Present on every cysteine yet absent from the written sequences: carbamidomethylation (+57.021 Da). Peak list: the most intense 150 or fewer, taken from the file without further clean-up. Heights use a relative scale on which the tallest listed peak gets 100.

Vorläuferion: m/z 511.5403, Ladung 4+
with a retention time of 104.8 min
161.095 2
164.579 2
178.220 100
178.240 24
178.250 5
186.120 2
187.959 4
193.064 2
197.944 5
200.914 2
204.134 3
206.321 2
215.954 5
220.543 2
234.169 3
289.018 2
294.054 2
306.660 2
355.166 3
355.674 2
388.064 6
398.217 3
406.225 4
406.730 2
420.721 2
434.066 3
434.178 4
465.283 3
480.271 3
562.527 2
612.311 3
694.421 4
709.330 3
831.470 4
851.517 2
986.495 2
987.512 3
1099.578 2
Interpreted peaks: 694.421: y6, 831.470: y7, 355.166: b6-NH3++, 204.134: y2, 709.330: b6-NH3, 612.311: b5, 986.495: b8, 1099.578: b9, 306.660: b5++
Peptide call: RKPDDNLFLLHTILYGK
Posterior probability: 90%
Calculated mass: 2042.1313 Da
Mass error: +0.4 ppm
Bonds covered: 6 of 16
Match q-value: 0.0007
Neutral mass: 2042.132 Da

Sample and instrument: Organism(s): Arabidopsis thaliana. Experimental condition: strain: Col-0; method: IP-MS, 140 min gradient, Orbitrap. Proteolytic enzyme: trypsin. Method used for fragmentation: HCD.